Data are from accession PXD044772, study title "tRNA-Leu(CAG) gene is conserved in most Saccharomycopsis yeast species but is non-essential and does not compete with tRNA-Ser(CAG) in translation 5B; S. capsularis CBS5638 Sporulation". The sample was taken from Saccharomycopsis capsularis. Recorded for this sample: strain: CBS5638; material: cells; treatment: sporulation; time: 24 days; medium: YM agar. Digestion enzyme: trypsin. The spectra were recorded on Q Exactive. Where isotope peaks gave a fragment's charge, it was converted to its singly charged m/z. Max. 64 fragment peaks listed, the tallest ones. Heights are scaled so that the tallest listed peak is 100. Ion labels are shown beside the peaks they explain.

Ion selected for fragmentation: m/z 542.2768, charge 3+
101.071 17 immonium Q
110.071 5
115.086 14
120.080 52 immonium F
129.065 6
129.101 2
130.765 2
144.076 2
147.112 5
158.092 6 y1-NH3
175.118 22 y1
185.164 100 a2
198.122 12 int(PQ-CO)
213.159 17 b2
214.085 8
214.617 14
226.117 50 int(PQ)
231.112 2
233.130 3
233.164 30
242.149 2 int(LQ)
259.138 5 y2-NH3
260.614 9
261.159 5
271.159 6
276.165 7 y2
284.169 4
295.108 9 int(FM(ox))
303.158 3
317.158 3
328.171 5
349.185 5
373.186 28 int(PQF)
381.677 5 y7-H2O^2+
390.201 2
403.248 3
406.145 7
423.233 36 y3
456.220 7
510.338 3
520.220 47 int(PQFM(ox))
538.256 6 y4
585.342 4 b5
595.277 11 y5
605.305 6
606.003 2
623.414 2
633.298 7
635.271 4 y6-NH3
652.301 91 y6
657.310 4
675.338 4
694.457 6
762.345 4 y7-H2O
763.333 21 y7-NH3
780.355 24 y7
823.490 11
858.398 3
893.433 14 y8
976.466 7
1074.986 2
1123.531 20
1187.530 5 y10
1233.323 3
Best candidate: VIPQFM(ox)LQGGDFTR - 0.99
Elemental formula: C73H113N19O21S | Calculated mass: 1623.8079 Da | Error: +0.4 ppm | Matched intensity: 72% | Measured neutral mass: 1623.809 Da | Order taken from the database: V1-I2, P3-Q4